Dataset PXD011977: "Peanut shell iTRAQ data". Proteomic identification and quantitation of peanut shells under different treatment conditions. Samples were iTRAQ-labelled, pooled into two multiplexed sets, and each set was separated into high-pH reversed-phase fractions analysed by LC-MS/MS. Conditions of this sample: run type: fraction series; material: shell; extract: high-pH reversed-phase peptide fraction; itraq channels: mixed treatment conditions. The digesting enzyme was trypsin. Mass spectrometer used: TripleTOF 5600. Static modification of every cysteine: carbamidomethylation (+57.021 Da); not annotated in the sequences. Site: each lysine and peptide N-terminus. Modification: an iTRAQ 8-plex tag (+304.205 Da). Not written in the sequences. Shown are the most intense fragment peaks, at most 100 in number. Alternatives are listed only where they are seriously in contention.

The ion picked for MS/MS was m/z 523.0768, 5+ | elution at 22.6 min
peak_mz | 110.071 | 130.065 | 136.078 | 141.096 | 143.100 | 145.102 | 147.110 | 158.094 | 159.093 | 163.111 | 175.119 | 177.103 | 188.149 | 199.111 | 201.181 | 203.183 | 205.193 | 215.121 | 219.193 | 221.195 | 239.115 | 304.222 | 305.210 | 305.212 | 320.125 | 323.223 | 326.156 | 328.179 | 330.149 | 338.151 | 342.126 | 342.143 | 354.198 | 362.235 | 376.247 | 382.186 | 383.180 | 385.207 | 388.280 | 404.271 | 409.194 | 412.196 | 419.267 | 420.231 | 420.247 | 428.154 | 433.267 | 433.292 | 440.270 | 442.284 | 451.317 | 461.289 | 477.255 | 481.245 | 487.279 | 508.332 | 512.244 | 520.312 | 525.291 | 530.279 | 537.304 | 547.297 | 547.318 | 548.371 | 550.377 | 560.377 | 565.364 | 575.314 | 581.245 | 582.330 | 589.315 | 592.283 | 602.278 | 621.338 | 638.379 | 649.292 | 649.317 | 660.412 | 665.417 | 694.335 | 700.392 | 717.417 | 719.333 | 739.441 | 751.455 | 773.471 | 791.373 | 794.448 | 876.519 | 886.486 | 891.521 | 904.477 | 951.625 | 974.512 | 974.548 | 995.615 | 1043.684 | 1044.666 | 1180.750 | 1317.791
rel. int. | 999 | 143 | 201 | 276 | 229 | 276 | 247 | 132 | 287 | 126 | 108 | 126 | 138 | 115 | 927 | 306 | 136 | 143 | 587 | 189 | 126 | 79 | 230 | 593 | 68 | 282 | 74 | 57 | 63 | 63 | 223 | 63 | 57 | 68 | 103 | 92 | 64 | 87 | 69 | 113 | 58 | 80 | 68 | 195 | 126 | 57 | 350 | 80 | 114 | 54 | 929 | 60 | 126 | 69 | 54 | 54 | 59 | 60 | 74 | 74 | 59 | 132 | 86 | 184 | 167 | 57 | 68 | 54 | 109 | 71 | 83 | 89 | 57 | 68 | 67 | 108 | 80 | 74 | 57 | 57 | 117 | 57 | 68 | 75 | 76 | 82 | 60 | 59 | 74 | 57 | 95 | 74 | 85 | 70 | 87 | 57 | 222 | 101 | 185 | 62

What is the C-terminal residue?
Lysine (K).

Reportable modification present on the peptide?
No modification to report.

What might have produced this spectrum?
QNLGWAHEPFHVPEDVK 99%

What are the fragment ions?
  110.07 imm H
  159.09 imm W
  305.21 cleaved tag
  382.19 int PFH
  433.27 b1
  451.32 y1
  487.28 y6-NH3++
  530.28 b2-NH3
  547.30 b7-H2O++
  547.32 b2
  550.38 y2
  665.42 y3
  700.39 b4-NH3
  717.42 b4
  794.45 y4
  886.49 b5-NH3
  891.52 y5
  974.55 b6